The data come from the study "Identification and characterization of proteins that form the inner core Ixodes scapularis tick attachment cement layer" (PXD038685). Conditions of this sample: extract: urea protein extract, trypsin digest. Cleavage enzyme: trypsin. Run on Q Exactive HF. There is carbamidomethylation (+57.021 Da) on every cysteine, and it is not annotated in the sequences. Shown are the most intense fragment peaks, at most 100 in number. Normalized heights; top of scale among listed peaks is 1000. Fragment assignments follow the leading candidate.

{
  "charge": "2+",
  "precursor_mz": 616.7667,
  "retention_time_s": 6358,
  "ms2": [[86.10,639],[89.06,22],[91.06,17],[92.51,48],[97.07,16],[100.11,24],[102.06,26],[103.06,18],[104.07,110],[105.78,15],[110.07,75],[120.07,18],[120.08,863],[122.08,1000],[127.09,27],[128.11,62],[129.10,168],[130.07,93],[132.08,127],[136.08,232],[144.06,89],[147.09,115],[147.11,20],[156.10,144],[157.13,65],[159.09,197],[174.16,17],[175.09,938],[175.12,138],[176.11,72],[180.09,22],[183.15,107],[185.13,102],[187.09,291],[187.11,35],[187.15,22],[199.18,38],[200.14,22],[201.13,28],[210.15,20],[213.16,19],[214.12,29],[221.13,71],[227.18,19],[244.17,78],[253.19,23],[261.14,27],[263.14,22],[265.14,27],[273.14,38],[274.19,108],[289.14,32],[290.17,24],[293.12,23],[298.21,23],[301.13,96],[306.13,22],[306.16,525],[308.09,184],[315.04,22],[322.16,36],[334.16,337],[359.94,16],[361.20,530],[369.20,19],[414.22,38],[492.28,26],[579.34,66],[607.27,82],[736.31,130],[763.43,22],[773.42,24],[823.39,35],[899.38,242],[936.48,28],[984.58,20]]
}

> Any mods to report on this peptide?
No, none.

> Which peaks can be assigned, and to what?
[(175.12, "y1+"), (361.20, "y2+"), (607.27, "y4+"), (736.31, "y5+"), (899.38, "y6+"), (334.16, "b2+"), (306.16, "a2+"), (102.06, "imm. E"), (120.08, "imm. F"), (136.08, "imm. Y"), (159.09, "imm. W")]

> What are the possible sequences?
FWYEMDWR (prob. 0.99)